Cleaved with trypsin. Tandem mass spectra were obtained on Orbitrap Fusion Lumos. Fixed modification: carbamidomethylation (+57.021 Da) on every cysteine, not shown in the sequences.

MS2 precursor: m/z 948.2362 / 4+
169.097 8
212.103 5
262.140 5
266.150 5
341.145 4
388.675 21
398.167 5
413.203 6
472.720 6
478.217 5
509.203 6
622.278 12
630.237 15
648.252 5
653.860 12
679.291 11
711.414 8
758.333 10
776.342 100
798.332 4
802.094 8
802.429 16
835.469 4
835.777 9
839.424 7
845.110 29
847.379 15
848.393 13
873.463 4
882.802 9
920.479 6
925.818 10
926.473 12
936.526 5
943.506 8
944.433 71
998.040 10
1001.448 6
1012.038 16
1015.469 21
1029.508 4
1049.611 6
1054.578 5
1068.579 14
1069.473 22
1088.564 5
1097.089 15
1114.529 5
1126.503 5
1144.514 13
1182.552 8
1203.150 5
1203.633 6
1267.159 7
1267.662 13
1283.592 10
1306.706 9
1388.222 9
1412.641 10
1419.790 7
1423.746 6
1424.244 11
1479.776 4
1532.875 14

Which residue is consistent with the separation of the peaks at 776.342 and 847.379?
With a residue mass of 71.037, alanine (A) matches the gap of 71.037.

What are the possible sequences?
LAQELRPQIQELLHSEHLGPNELEAPAPGGSSEDK, 99%

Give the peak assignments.
169.097 is internal AP, 212.103 is internal PN, 262.140 is y2, 266.150 is internal PAP, 341.145 is internal PNE, 388.675 is y8++, 398.167 is internal GPNE, 472.720 is y10++, 478.217 is y4, 653.860 is b11++, 679.291 is y7, 711.414 is b6, 758.333 is y8-H2O, 776.342 is y8, 802.094 is b21+++, 802.429 is b21+++ M+1, 835.469 is b14++, 845.110 is b22+++, 847.379 is y9, 882.802 is b23+++, 925.818 is b24+++, 936.526 is b8, 943.506 is b16++, 944.433 is y10, 1012.038 is b17++, 1015.469 is y11, 1049.611 is b9, 1068.579 is b18++, 1097.089 is b19++, 1126.503 is y12-H2O, 1144.514 is y12, 1267.159 is b22++, 1267.662 is b22++ M+1, 1306.706 is b11, 1388.222 is b24++, 1419.790 is b12, 1423.746 is b25++, 1424.244 is b25++ M+1, 1532.875 is b13

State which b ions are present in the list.
b6, b8, b9, b11, b12, b13, b14, b16, b17, b18, b19, b21, b22, b23, b24 and b25.

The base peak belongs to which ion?
The peak at m/z 776.342 is the ion y8, which here means the last 8 residues (PGGSSEDK), charge 1+.